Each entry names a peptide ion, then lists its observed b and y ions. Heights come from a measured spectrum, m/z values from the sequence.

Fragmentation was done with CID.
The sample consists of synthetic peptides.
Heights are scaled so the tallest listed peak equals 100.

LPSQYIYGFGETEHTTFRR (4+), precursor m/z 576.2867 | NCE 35
(166.114, 0.1%)[y2++] (175.119, 0.7%)[y1] (193.784, 0.1%)[y4+++] (211.144, 1.7%)[b2] (227.466, 0.7%)[y5+++] (273.152, 0.8%)[y6+++] (290.172, 0.5%)[y4++] (298.176, 1.3%)[b3]
(316.167, 1.0%)[y7+++] (331.220, 1.0%)[y2] (349.849, 2.0%)[y8+++] (409.225, 4.4%)[y6++] (411.871, 10.4%)[y10+++] (426.235, 3.1%)[b4] (460.893, 19.6%)[y11+++] (473.746, 6.0%)[y7++]
(478.288, 1.9%)[y3] (479.901, 11.7%)[y12+++] (524.270, 18.2%)[y8++] (534.255, 49.7%)[y13+++] (571.950, 0.1%)[y14+++] (579.336, 0.8%)[y4] (588.791, 6.2%)[y9++] (589.298, 24.5%)[b5]
(617.302, 50.5%)[y10++] (626.304, 3.7%)[y15+++] (668.990, 1.8%)[y16+++] (680.384, 1.8%)[y5] (690.836, 34.1%)[y11++] (698.001, 8.7%)[y17+++] (702.382, 38.2%)[b6] (719.347, 100.0%)[y12++]
(730.352, 15.2%)[y18+++] (800.879, 69.6%)[y13++] (811.878, 1.0%)[b14++] (817.443, 0.5%)[y6] (857.421, 3.4%)[y14++] (862.402, 0.3%)[b15++] (865.445, 6.4%)[b7] (922.467, 17.8%)[b8]
(938.952, 4.3%)[y15++] (946.485, 0.2%)[y7] (986.460, 0.2%)[b17++] (1002.982, 0.2%)[y16++] (1047.533, 0.1%)[y8] (1064.510, 0.1%)[b18++] (1069.535, 2.4%)[b9] (1126.557, 0.3%)[b10]
(1176.576, 0.2%)[y9] (1255.599, 0.1%)[b11]

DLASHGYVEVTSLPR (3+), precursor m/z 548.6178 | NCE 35
(175.119, 4.7%)[y1] (193.132, 0.2%)[y3++] (229.118, 7.6%)[b2] (236.648, 0.2%)[y4++] (262.627, 1.0%)[b5++] (272.172, 16.8%)[y2] (291.138, 0.4%)[b6++] (300.155, 2.0%)[b3]
(336.706, 0.7%)[y6++] (385.256, 27.4%)[y3] (401.227, 4.7%)[y7++] (450.761, 6.7%)[y8++] (472.288, 69.2%)[y4] (486.725, 22.9%)[b9++] (524.246, 4.7%)[b5] (532.293, 3.4%)[y9++]
(536.259, 27.1%)[b10++] (573.336, 100.0%)[y5] (581.268, 2.5%)[b6] (586.783, 45.3%)[b11++] (629.333, 6.0%)[y11++] (630.299, 18.3%)[b12++] (672.404, 22.5%)[y6] (686.841, 10.2%)[b13++]
(708.367, 22.9%)[y13++] (735.367, 2.3%)[b14++] (744.331, 17.9%)[b7] (801.446, 7.1%)[y7] (843.400, 14.8%)[b8] (900.515, 4.5%)[y8] (972.442, 32.0%)[b9] (1063.578, 0.1%)[y9]
(1071.510, 8.3%)[b10] (1172.558, 0.2%)[b11] (1257.659, 0.1%)[y11] (1259.590, 0.1%)[b12] (1344.691, 0.1%)[y12] (1469.727, 0.1%)[b14]

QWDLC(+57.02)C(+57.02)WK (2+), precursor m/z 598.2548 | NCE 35
(315.145, 4.1%)[b2] (327.130, 0.2%)[y4++] (333.192, 8.5%)[y2] (383.672, 3.1%)[y5++] (430.172, 2.0%)[b3] (441.186, 5.2%)[y6++] (493.223, 38.5%)[y3] (534.226, 4.2%)[y7++]
(543.256, 8.9%)[b4] (653.253, 100.0%)[y4] (703.287, 2.0%)[b5] (766.337, 19.9%)[y5] (863.317, 1.3%)[b6] (881.364, 31.5%)[y6] (1049.397, 2.6%)[b7] (1067.444, 1.4%)[y7]

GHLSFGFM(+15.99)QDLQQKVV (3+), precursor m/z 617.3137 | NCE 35
(195.088, 0.1%)[b2] (217.155, 0.7%)[y2] (237.158, 0.4%)[y4++] (300.150, 0.2%)[b6++] (301.187, 0.2%)[y5++] (308.172, 0.3%)[b3] (345.250, 1.1%)[y3] (373.685, 0.4%)[b7++]
(395.204, 0.3%)[b4] (415.243, 0.2%)[y7++] (447.202, 2.7%)[b8++] (473.308, 1.2%)[y4] (479.272, 0.5%)[y8++] (511.232, 2.7%)[b9++] (542.272, 1.2%)[b5] (552.790, 1.9%)[y9++]
(599.294, 6.5%)[b6] (601.367, 2.1%)[y5] (625.287, 1.9%)[b11++] (626.324, 0.6%)[y10++] (654.834, 0.4%)[y11++] (689.316, 4.8%)[b12++] (714.451, 0.9%)[y6] (728.369, 0.6%)[y12++]
(746.362, 2.1%)[b7] (753.346, 13.0%)[b13++] (817.393, 100.0%)[b14++] (828.427, 0.5%)[y14++] (829.478, 0.5%)[y7] (866.927, 77.4%)[b15++] (893.397, 0.4%)[b8] (896.956, 0.1%)[y15++]
(957.536, 0.6%)[y8] (1021.456, 0.3%)[b9] (1104.572, 0.1%)[y9] (1136.483, 0.2%)[b10] (1249.567, 0.2%)[b11] (1251.640, 0.1%)[y10] (1377.626, 0.1%)[b12] (1505.684, 0.1%)[b13]

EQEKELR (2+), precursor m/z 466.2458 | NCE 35
(175.119, 14.6%)[y1] (258.108, 8.6%)[b2] (258.127, 8.6%)[b4++] (273.174, 5.4%)[y4++] (288.203, 100.0%)[y2] (337.695, 16.7%)[y5++] (379.190, 2.5%)[b6++] (387.151, 11.3%)[b3]
(401.725, 29.6%)[y6++] (417.246, 33.8%)[y3] (515.246, 5.1%)[b4] (545.341, 40.5%)[y4] (644.289, 31.6%)[b5] (674.383, 36.0%)[y5] (757.373, 8.3%)[b6] (802.442, 2.9%)[y6]

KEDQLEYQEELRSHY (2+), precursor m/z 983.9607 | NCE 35
(319.140, 2.1%)[y2] (373.172, 8.1%)[b3] (406.172, 3.8%)[y3] (467.225, 0.7%)[y7++] (501.230, 2.0%)[b4] (531.254, 0.7%)[y8++] (562.273, 12.0%)[y4] (582.264, 0.1%)[b9++]
(614.314, 4.6%)[b5] (675.357, 23.4%)[y5] (677.307, 1.2%)[y10++] (703.328, 0.3%)[b11++] (733.849, 2.2%)[y11++] (743.357, 11.8%)[b6] (781.378, 3.6%)[b12++] (797.878, 9.9%)[y12++]
(804.400, 18.3%)[y6] (824.894, 4.2%)[b13++] (855.392, 23.7%)[y13++] (893.424, 100.0%)[b14++] (906.420, 8.2%)[b7] (933.442, 21.0%)[y7] (1034.479, 4.6%)[b8] (1061.501, 21.1%)[y8]
(1163.521, 8.0%)[b9] (1224.564, 47.9%)[y9] (1292.564, 11.3%)[b10] (1353.607, 27.1%)[y10] (1405.648, 6.3%)[b11] (1466.691, 10.8%)[y11] (1561.749, 9.9%)[b12] (1594.750, 13.7%)[y12]
(1648.781, 4.3%)[b13] (1709.777, 3.6%)[y13] (1838.819, 0.9%)[y14]

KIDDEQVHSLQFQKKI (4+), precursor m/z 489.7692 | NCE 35
(172.788, 2.0%)[y4+++] (179.110, 0.7%)[b3++] (221.811, 0.8%)[y5+++] (242.186, 3.7%)[b2] (260.197, 4.8%)[y2] (301.145, 0.5%)[b5++] (302.192, 3.3%)[y7+++] (331.203, 0.8%)[y8+++]
(332.213, 5.4%)[y5++] (351.505, 1.3%)[b9+++] (357.213, 4.6%)[b3] (365.174, 3.2%)[b6++] (376.889, 23.0%)[y9+++] (388.292, 8.5%)[y3] (389.200, 2.3%)[b10+++] (396.242, 3.2%)[y6++]
(409.912, 8.9%)[y10+++] (414.709, 3.1%)[b7++] (452.598, 21.2%)[y11+++] (452.784, 21.2%)[y7++] (472.240, 32.2%)[b4] (480.909, 60.2%)[b12+++] (483.238, 6.7%)[b8++] (495.612, 2.8%)[y12+++]
(496.300, 9.1%)[y8++] (516.350, 4.4%)[y4] (523.595, 1.5%)[b13+++] (526.754, 6.2%)[b9++] (533.954, 27.1%)[y13+++] (564.830, 57.9%)[y9++] (566.293, 25.1%)[b14+++] (572.297, 100.0%)[y14+++]
(583.296, 14.3%)[b10++] (601.283, 10.7%)[b5] (609.992, 83.6%)[y15+++] (647.325, 17.3%)[b11++] (663.419, 11.1%)[y5] (678.393, 19.5%)[y11++] (720.859, 4.2%)[b12++] (729.341, 9.3%)[b6]
(742.915, 8.6%)[y12++] (784.889, 2.0%)[b13++] (791.477, 4.1%)[y6] (800.428, 27.7%)[y13++] (828.410, 5.3%)[b7] (848.936, 5.4%)[b14++] (857.942, 44.4%)[y14++] (904.561, 0.6%)[y7]
(965.469, 0.5%)[b8] (991.594, 0.8%)[y8] (1052.501, 0.7%)[b9] (1128.652, 0.5%)[y9] (1165.585, 0.7%)[b10] (1293.643, 0.1%)[b11]